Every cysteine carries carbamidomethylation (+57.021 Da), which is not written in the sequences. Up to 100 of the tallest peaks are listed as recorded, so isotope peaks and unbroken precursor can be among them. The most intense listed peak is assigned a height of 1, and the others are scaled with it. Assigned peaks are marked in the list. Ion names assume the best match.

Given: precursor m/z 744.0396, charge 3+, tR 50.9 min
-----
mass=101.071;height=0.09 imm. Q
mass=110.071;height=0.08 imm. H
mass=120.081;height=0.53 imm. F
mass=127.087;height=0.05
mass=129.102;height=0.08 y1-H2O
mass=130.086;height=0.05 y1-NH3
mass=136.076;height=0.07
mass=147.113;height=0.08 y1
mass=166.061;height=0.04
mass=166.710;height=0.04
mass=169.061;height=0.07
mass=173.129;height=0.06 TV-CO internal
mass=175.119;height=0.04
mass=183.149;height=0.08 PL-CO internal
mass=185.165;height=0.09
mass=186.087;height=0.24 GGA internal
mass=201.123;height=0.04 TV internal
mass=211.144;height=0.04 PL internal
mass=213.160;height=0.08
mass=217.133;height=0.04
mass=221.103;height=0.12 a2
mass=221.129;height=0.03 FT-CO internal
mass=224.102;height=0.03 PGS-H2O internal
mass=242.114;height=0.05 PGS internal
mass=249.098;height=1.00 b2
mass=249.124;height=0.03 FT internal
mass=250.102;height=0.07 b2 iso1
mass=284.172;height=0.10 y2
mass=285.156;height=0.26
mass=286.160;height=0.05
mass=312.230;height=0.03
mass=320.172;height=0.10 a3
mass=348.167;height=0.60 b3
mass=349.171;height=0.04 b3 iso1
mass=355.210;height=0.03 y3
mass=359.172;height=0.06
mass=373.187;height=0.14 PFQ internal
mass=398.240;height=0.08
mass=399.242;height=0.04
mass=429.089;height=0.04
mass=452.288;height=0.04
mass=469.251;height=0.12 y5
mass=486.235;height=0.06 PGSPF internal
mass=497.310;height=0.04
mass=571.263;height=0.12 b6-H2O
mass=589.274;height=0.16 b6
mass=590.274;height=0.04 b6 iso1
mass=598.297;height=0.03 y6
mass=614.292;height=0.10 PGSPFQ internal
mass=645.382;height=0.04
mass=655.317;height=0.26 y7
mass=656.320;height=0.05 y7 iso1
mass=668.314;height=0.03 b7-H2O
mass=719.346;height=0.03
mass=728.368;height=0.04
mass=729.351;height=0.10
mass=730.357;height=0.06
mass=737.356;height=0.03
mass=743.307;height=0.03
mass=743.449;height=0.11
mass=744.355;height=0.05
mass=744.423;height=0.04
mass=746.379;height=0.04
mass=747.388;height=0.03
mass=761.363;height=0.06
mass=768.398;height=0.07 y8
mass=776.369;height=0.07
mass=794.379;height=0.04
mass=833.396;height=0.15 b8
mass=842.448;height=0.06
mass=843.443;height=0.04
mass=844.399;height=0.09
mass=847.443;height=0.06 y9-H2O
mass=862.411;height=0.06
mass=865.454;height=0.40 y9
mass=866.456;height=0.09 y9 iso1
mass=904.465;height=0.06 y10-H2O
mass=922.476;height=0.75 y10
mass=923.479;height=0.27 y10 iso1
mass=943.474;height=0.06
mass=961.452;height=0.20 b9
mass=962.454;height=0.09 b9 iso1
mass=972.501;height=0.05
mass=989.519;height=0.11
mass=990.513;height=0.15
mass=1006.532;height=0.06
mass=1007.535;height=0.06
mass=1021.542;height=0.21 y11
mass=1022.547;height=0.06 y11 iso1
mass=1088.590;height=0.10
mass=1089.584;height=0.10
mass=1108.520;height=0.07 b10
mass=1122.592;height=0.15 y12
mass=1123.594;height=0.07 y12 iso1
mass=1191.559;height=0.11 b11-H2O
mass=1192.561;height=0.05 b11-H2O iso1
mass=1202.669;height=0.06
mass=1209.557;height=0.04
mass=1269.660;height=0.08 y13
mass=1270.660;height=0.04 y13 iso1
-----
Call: [Gln->pyro-Glu]-QHVPGSPFQFTVGPLGEGGAHK
Reliability: high
Alternative assignments: none in contention
PTMs: cyclisation to pyroglutamate on the N-terminus
Elemental formula: C102H148N28O29
Theoretical neutral mass: 2229.0967 Da
Mass error: +0.1 ppm
Share of listed intensity explained: 72%
Bond coverage: 16 of 21

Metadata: The sample was prepared from Homo sapiens. The sample: clinical group: histologically normal; time: adult; material: platelets; extract: basic reversed-phase peptide fractionation; method: basic reversed-phase fractionation, LTQ Orbitrap Velos; fraction: 01. MS/MS fragmentation: HCD.